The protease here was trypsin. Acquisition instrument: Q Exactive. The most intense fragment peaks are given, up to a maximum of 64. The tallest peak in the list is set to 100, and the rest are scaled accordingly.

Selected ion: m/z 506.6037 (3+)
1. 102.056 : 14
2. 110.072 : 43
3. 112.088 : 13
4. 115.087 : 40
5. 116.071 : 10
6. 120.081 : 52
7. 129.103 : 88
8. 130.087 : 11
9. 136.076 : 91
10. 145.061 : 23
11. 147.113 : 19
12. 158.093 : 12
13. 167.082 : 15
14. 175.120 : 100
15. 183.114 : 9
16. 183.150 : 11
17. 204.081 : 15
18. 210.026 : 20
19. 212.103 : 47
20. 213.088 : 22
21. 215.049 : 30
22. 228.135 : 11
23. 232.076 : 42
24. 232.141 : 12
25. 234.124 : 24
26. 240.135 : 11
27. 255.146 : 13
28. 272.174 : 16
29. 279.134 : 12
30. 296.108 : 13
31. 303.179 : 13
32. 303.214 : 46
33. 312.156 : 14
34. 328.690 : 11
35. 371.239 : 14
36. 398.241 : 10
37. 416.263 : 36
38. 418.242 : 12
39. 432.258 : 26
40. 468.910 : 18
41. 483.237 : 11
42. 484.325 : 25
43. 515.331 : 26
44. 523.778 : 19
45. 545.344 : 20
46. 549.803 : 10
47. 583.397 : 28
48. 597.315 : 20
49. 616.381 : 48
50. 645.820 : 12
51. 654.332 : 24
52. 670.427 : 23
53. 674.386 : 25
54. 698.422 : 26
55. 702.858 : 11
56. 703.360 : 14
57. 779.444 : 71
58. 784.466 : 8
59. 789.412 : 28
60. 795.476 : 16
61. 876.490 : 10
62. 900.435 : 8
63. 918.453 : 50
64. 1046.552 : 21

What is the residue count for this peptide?
It contains 12 residues.

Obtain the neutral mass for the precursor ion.
Using (m/z − 1.00728) × 3, the mass is 1516.789 Da.

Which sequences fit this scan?
LPNFKEDELEKR
P(correct): 99%
Competing matches: none

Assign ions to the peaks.
mz,ion
102.056,immonium E
112.088,immonium R-NH3
120.081,immonium F
158.093,y1-NH3+
175.120,y1+
183.150,a2+
303.214,y2+
328.690,y5-H2O++
432.258,y3+
468.910,y11+++
523.778,y8++
545.344,y4+
597.315,y9++
645.820,y10-NH3++
654.332,y10++
674.386,y5+
702.858,y11++
703.360,y11++ M+1
789.412,y6+
900.435,y7-H2O+
918.453,y7+
1046.552,y8+